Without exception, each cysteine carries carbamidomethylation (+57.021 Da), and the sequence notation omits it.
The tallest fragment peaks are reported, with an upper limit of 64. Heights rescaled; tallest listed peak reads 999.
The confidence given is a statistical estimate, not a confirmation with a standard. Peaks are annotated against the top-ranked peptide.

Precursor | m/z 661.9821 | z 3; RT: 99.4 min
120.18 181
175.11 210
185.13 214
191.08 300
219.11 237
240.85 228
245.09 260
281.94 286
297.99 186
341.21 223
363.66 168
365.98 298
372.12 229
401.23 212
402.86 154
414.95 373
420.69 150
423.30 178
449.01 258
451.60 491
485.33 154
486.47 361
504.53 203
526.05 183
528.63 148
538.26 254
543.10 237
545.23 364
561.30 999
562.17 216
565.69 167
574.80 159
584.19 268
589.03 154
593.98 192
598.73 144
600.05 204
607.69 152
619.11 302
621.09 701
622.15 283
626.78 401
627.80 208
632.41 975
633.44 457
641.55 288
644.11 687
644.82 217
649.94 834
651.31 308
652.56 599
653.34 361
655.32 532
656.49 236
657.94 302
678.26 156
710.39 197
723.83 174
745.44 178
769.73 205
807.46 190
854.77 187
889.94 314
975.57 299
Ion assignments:
175.11 y1
561.30 y5
632.41 y6
745.44 y7
975.57 y9
545.23 y10(2+)
219.11 b2
710.39 b7
449.01 b9(2+)
191.08 a2
120.18 Imm-F
562.17 y5 13C
633.44 y6 13C
Best hit: AFFDSAAEGLDDLAGSIER (very high)
Elemental formula: C86H130N22O32
Precursor mass error: +1.2 ppm
Explained intensity: 26%
Stretches of unproven order: A1-F2, F3-A7, E8-G9, G15-E18

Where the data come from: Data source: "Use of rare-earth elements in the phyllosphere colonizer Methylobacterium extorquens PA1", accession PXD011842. The sample material stems from Methylorubrum extorquens PA1. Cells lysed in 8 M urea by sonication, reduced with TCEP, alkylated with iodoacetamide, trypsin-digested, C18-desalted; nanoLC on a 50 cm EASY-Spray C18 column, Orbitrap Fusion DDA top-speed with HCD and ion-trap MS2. The digesting enzyme was trypsin. Instrument used: Orbitrap Fusion. Fragmentation used: HCD. The fragment scans are low resolution (about ±0.5 m/z).